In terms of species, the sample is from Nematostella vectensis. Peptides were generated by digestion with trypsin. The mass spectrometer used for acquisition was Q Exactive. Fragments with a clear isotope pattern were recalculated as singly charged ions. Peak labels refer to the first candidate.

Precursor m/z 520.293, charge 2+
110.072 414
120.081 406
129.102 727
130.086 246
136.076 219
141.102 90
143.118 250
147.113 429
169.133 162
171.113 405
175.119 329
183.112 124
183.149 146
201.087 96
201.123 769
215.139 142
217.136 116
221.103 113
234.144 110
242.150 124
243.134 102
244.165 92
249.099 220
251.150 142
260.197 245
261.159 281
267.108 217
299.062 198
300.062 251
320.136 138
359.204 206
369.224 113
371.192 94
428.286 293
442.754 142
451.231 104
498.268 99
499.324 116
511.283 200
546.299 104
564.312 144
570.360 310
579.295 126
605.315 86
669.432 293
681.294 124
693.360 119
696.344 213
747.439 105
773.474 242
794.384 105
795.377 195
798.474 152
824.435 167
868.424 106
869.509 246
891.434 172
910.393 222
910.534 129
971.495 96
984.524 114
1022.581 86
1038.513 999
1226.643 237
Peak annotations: 110.07 [immonium H], 129.10 [y1-H2O], 130.09 [y1-NH3], 147.11 [y1], 234.14 [y2], 249.10 [b2-H2O], 267.11 [b2], 320.14 [b3-H2O], 451.23 [b4], 511.28 [parent-H2O++], 546.30 [b5-H2O], 564.31 [b5], 693.36 [b6], 773.47 [y7], 910.53 [y8]
Proposed peptide: EHALLELSK
Probability: 0.99
Modified residues: none
Calculated mass: 1038.5710 Da
Intensity explained: 26%
Bond coverage: 7 of 8
Protein match: CCR4-NOT transcription complex subunit 9 (NEMVEDRAFT_v1g173618, A7SRS9)
Protein positions: 46-54
Species: Nematostella vectensis
Observed mass: 1038.571 Da
Stretches of unproven order: A3-L4